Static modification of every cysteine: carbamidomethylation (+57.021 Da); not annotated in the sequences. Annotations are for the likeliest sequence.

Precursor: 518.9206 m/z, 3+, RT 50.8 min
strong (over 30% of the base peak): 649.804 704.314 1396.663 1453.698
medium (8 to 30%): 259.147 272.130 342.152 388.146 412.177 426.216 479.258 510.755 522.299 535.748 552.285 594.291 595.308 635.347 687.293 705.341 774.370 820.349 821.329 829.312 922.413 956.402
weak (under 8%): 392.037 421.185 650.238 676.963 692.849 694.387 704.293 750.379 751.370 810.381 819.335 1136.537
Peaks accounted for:
y3	421.185
y5	704.314
y6	819.335
y7	956.402
y11	1396.663
y12	1453.698
b8++	426.216
y5-NH3	687.293
DLLH internal	479.258
Sequences that fit: {"TGVDLLHDPWCNK": "confident"}
Theoretical neutral mass: 1553.7297 Da
Explained intensity: 49%
Cleavages seen: 6 of 12
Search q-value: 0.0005
Species: Chlamydomonas reinhardtii
Precursor neutral mass: 1553.740 Da
Order not shown by the fragments: V3-L6, P9-W10, C11-K13

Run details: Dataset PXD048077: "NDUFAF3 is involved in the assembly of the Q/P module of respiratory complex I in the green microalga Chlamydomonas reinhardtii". Sample organism: Chlamydomonas reinhardtii. The sample: material: purified mitochondria; extract: immunoprecipitation eluate. The proteins had been digested by trypsin. Note that the instrument was Q Exactive.